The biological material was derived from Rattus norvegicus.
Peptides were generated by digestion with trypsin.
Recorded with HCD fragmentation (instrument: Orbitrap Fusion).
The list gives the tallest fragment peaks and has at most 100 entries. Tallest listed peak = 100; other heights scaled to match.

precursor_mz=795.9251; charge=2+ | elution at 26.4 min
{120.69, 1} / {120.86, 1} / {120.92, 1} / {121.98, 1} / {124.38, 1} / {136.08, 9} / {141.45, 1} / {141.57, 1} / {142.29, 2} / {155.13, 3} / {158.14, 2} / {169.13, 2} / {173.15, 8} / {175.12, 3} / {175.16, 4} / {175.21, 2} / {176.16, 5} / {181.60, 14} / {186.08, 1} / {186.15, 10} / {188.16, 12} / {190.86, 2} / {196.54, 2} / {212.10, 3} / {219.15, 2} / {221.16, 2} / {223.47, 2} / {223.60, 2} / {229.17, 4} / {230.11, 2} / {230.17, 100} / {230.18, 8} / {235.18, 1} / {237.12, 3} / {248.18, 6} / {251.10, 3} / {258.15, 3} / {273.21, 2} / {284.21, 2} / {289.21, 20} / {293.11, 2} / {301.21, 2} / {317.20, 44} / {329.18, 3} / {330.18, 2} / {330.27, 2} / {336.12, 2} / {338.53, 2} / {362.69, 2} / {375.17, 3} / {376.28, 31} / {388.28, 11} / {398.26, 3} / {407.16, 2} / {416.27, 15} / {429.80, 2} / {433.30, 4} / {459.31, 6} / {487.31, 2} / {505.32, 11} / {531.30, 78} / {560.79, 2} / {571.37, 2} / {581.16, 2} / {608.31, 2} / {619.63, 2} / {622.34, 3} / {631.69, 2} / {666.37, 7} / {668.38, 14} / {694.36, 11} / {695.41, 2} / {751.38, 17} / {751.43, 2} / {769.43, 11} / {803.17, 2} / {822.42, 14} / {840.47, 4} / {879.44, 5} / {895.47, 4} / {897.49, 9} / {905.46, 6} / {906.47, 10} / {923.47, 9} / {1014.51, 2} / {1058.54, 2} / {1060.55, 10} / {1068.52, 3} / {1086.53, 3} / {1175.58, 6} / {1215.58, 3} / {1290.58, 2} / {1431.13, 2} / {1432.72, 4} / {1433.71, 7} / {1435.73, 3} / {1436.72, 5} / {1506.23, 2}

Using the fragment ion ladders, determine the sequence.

The neutral mass of the precursor (m/z 795.9251, 2+) is 1589.836 Da.

From the C-terminus, the y series, with water plus one proton (19.018) as its origin:
y1 376.28: +357.26 = K(+229.16)
y2 505.32: +129.04 = E
y3 668.38: +163.06 = Y
y4 769.43: +101.05 = T
y5 840.47: +71.04 = A
y6 897.49: +57.02 = G
y7 1060.55: +163.06 = Y
y8 1175.58: +115.03 = D
Delta mass, final y ion to intact peptide (MH+): 415.26 = maybe S + V, after taking off the terminal +229.16; order not shown

b ions: N-terminus first, starting mass one proton (1.007):
b1 317.20: +316.19 = S with the terminal +229.16
b2 416.27: +99.07 = V
b3 531.30: +115.03 = D
b4 694.36: +163.06 = Y
b5 751.38: +57.02 = G
b6 822.42: +71.04 = A
b7 923.47: +101.05 = T
b8 1086.53: +163.06 = Y
b9 1215.58: +129.05 = E
How far from the last b ion to MH+ minus water? 357.25 = K(+229.16)

The peptide assignment is (tmt)-SVDYGATYEK(tmt), for which the calculated mass is 1589.834 Da.

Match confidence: high
Explained peaks:
  136.08 immonium Y
  212.10 GAT-H2O internal
  230.11 GAT internal
  230.17 intact tag
  289.21 a1
  293.11 YE internal
  317.20 b1
  336.12 DYG internal
  376.28 y1
  388.28 a2
  398.26 b2-H2O
  407.16 DYGA internal
  416.27 b2
  487.31 y2-H2O
  505.32 y2
  531.30 b3
  666.37 a4
  668.38 y3
  694.36 b4
  751.38 b5
  751.43 y4-H2O
  769.43 y4
  822.42 b6
  840.47 y5
  895.47 a7
  897.49 y6
  905.46 b7-H2O
  923.47 b7
  1058.54 a8
  1060.55 y7
  1068.52 b8-H2O
  1086.53 b8
  1175.58 y8
  1215.58 b9